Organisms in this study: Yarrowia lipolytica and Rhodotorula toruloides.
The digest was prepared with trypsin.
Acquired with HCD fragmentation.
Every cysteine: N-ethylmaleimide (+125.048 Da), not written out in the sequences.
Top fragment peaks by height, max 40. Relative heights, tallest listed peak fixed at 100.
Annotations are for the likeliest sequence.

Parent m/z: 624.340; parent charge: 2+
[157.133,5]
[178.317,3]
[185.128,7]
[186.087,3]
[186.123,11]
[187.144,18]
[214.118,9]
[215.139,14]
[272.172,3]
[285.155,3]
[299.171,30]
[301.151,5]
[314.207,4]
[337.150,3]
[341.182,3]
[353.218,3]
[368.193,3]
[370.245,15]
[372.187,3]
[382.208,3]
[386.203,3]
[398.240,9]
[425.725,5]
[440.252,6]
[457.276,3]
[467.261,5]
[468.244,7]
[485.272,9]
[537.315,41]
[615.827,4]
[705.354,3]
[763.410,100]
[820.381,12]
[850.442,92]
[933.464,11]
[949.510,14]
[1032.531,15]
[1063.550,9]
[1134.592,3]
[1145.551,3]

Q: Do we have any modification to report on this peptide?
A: The answer is no.

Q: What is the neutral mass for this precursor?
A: In daltons, 1246.665, from (m/z − 1.00728) × 2.

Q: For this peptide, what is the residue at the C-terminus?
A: R = arginine.

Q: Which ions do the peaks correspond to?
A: y7 (763.410), y8 (850.442), y5 (537.315), b3 (299.171), a4 (370.245), y9 (949.510), int(NV-CO) (186.123), y10 (1063.550), b4 (398.240), b5 (485.272), int(NV) (214.118), b5-NH3 (468.244), b2 (185.128), a2 (157.133), y8++ (425.725), int(NVS) (301.151), b5-H2O (467.261), precursor-NH3++ (615.827), int(AN) (186.087), y2 (272.172), y7++ (382.208), int(ANV) (285.155), y11 (1134.592), a5 (457.276), int(ANVS) (372.187)

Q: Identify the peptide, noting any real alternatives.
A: LANVSPEPPAPR
Confidence in the match: 99%
Probable co-eluting peptide: TIVIDASAGSGQK (2+, m/z 623.84): b2 (215.139), b3 (314.207), y8 (705.354), y9 (820.381), y10 (933.464), y11 (1032.531)